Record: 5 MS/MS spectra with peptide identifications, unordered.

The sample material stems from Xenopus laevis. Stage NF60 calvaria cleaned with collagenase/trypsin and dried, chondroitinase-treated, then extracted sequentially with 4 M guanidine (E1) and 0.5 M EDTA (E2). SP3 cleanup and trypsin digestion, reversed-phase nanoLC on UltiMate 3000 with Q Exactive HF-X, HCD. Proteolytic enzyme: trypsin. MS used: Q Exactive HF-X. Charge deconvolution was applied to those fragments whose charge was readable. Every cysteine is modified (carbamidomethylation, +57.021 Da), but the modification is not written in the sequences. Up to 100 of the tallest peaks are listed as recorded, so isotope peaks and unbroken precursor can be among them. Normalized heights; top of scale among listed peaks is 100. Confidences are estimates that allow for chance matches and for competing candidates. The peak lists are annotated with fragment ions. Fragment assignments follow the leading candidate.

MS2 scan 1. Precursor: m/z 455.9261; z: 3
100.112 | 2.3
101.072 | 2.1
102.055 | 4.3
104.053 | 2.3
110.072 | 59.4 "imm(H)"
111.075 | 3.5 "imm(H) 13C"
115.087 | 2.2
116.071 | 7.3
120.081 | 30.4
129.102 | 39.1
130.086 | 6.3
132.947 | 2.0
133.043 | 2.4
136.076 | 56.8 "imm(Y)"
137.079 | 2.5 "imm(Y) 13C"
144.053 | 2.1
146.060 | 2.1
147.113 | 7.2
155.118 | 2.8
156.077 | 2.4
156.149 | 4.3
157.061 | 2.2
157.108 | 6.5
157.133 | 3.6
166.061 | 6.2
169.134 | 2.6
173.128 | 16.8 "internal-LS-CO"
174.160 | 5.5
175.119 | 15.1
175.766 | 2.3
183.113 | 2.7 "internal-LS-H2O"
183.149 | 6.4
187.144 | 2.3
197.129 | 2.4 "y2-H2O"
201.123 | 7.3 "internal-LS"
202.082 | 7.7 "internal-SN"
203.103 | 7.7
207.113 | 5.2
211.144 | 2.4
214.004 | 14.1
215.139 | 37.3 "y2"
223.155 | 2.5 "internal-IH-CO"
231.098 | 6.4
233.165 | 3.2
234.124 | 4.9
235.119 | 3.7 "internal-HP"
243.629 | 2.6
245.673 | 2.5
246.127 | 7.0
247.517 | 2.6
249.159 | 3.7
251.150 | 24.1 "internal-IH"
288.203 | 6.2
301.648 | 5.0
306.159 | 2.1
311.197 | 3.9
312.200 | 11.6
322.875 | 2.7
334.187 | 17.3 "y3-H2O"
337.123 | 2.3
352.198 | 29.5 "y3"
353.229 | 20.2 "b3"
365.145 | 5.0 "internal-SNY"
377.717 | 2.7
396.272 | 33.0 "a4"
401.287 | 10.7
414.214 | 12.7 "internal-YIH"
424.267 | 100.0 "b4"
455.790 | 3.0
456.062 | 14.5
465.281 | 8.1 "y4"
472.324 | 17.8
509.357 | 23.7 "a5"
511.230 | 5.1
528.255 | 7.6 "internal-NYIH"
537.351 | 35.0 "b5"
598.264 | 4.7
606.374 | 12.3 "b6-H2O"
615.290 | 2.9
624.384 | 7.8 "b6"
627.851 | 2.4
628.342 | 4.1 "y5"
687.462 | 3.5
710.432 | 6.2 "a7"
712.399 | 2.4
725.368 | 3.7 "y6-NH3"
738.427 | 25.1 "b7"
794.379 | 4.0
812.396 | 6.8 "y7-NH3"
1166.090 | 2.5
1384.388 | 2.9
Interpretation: RPVALSNYIHPV
Assignment confidence: very high, 99%
Calculated mass: 1364.7565 Da
Precursor error: +0.0 ppm
Bond coverage: 8 of 11
Order not shown by the fragments: R1-V3, P11-V12

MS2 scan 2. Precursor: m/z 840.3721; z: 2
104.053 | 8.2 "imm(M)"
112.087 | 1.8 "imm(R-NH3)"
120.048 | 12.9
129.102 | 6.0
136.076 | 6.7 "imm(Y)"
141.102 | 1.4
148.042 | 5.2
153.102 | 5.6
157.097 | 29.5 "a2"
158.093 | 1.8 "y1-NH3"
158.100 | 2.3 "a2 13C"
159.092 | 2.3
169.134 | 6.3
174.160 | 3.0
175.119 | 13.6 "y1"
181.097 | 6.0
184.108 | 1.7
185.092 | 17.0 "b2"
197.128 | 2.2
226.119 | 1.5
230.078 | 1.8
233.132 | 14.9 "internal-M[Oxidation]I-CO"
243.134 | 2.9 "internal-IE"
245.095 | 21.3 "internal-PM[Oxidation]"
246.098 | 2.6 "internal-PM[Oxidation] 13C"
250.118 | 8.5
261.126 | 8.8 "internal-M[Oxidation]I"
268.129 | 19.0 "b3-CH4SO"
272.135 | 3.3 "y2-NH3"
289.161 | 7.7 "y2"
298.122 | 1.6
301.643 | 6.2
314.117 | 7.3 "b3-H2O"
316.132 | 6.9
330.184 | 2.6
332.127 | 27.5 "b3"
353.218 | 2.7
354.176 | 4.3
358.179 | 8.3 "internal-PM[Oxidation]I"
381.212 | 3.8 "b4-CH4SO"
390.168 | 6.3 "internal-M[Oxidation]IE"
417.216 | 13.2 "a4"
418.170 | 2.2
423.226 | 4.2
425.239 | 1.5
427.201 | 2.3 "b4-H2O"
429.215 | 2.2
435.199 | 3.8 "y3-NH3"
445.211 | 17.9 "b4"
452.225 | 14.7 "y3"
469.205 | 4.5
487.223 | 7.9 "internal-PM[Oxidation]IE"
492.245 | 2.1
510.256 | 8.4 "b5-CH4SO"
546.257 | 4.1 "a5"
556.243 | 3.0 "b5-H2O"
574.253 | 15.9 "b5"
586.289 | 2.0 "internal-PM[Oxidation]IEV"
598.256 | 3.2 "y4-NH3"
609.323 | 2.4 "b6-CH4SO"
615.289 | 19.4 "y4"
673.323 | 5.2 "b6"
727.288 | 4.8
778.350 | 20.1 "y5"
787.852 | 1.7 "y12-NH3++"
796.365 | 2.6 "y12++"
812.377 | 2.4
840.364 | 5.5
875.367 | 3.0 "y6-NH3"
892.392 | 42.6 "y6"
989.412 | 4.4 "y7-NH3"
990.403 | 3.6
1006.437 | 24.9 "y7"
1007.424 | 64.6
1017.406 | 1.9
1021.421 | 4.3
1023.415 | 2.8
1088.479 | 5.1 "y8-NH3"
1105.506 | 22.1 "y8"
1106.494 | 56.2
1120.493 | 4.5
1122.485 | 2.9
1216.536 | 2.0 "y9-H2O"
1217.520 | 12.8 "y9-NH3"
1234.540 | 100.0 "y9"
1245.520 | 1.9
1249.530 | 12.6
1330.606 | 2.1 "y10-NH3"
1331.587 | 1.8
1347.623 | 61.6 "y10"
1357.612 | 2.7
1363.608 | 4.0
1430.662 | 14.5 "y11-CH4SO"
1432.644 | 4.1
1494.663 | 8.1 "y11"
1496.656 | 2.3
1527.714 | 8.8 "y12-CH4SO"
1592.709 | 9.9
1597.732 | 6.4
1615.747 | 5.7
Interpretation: SPM[Oxidation]IEVNNYYYNR selected as M+1
Assignment confidence: high, 90%
Calculated mass: 1677.7457 Da
Bond coverage: 12 of 12
Order not shown by the fragments: none

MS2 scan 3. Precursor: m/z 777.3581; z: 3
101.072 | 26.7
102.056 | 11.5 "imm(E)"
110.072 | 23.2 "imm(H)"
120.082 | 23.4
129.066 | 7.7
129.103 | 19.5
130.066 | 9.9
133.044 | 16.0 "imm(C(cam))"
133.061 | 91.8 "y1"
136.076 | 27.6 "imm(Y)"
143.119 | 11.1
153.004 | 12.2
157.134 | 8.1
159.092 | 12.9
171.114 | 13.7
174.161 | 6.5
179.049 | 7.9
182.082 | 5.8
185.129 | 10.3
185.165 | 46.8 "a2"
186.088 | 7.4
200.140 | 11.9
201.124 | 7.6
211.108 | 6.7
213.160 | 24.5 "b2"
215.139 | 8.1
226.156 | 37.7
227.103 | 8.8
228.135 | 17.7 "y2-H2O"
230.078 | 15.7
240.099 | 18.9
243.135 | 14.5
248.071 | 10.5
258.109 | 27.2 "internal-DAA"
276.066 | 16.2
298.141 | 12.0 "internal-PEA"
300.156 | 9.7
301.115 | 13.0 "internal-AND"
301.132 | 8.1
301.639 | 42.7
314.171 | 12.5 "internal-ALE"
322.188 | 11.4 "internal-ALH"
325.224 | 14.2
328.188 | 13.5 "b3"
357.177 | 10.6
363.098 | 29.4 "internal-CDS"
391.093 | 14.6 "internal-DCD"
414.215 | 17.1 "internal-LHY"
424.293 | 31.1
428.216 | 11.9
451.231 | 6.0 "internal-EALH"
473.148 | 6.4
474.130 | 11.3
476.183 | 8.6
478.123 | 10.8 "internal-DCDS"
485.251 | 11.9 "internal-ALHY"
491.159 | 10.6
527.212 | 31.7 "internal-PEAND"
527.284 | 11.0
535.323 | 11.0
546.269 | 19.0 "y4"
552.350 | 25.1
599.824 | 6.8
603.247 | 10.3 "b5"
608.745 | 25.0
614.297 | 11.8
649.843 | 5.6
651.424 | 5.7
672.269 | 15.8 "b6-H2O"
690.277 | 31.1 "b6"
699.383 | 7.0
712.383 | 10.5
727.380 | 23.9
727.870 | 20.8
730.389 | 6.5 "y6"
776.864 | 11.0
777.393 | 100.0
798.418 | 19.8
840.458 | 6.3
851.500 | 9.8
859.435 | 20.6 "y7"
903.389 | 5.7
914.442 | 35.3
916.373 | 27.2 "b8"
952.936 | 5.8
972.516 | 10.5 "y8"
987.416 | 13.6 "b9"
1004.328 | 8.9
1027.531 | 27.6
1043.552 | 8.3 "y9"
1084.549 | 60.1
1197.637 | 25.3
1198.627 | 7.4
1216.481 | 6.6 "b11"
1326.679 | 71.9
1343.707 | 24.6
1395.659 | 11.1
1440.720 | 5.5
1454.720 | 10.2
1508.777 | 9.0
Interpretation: IVDCDSPEANDAALEALHYIN
Assignment confidence: very high, 99%
Calculated mass: 2329.0532 Da
Precursor error: -0.3 ppm
Bond coverage: 13 of 20
Order not shown by the fragments: I1-V2, C4-D5, P7-E8, N10-D11, A16-L17, H18-I20

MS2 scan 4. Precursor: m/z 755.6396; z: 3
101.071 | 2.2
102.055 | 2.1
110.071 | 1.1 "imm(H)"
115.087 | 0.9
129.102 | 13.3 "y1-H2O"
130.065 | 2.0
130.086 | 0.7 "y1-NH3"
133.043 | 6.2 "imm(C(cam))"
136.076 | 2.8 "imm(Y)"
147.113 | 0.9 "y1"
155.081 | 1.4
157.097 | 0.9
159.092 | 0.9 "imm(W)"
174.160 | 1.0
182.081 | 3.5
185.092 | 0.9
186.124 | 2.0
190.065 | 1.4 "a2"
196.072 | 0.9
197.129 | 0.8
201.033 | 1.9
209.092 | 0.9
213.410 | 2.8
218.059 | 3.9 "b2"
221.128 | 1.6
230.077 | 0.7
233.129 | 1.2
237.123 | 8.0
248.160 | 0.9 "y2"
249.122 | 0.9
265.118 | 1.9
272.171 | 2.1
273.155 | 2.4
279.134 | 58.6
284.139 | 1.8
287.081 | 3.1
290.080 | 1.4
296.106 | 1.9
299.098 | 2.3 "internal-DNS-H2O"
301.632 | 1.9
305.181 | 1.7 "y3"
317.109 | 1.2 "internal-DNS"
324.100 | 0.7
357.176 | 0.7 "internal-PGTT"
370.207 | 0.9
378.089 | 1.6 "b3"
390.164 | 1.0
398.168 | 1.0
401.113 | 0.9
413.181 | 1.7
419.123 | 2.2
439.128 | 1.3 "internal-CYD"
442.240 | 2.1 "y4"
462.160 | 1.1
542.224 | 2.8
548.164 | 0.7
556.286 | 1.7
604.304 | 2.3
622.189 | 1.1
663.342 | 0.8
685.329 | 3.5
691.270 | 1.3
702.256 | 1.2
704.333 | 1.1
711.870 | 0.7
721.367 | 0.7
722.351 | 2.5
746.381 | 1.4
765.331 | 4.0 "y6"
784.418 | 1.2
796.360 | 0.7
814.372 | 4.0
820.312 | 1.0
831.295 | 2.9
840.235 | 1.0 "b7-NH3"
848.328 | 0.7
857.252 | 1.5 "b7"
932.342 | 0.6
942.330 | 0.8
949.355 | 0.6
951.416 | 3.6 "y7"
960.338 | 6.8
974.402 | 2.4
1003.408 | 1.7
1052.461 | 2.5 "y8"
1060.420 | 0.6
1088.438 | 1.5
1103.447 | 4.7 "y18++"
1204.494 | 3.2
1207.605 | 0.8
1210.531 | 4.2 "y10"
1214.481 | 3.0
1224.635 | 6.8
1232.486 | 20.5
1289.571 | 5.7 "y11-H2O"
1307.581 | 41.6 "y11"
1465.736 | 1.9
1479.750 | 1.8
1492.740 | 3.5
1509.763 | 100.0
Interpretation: GCCYDNSVPGTTWCYHGTK selected as M+2
Assignment confidence: very high, 99%
Calculated mass: 2261.8929 Da
Bond coverage: 13 of 18
Order not shown by the fragments: Y4-S7, G10-T11, C14-Y15

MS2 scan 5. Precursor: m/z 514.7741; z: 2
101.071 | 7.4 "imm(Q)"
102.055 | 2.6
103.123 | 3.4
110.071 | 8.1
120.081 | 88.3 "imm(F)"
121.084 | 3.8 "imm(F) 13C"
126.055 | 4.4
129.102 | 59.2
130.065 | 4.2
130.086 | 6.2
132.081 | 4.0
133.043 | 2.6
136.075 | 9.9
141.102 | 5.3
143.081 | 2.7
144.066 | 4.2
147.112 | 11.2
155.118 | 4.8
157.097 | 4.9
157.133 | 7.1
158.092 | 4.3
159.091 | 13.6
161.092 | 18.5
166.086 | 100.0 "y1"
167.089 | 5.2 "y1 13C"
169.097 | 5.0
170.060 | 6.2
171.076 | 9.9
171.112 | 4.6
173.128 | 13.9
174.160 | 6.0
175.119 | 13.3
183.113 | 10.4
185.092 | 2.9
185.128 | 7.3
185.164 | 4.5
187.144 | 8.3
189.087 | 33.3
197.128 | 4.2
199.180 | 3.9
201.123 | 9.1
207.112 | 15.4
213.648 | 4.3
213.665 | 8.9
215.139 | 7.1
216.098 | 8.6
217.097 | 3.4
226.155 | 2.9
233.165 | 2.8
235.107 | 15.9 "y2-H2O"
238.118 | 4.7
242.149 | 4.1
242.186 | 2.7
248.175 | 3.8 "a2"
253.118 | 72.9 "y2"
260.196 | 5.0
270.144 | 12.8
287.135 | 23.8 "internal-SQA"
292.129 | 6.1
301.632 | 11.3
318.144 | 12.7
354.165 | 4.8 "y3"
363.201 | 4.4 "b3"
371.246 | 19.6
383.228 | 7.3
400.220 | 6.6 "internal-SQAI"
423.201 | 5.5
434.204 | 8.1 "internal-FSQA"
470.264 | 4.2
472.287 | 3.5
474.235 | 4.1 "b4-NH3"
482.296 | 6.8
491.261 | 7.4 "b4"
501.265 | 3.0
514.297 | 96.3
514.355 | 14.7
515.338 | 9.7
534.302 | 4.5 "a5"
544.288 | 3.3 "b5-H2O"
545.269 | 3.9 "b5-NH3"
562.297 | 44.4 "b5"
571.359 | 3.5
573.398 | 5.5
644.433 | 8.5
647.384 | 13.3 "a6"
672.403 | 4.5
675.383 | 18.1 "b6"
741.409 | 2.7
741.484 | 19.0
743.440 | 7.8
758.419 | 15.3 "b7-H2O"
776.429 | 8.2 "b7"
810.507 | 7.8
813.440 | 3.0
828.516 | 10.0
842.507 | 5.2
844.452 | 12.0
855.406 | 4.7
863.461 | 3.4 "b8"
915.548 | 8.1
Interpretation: KFSQAITSF
Assignment confidence: very high, 99%
Calculated mass: 1027.5338 Da
Precursor error: -0.2 ppm
Bond coverage: 6 of 8
Order not shown by the fragments: K1-S3